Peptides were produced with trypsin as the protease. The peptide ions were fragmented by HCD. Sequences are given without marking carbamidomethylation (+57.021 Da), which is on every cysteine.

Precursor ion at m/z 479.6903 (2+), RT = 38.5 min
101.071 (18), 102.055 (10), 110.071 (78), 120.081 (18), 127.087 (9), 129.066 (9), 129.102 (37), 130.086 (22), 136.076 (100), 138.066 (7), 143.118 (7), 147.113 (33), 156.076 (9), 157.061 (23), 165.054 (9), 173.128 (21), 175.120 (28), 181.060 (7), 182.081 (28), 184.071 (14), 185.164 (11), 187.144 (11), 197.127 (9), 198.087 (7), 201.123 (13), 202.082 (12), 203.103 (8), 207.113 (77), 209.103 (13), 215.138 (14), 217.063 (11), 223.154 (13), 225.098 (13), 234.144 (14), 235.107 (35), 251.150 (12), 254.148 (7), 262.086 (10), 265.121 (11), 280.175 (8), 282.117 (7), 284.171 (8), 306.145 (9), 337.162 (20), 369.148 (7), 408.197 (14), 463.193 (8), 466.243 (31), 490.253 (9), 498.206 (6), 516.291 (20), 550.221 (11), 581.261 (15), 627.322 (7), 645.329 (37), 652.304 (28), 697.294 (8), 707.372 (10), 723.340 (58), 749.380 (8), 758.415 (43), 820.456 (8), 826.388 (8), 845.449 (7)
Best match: M(+15.99)NFSHGSY (confidence 0.65)
Assignments: 110.071 = immonium H; 120.081 = immonium F; 136.076 = immonium Y; 182.081 = y1; 198.087 = b2-CH4SO; 262.086 = b2; 282.117 = int. SHG; 463.193 = y4; 550.221 = y5; 697.294 = y6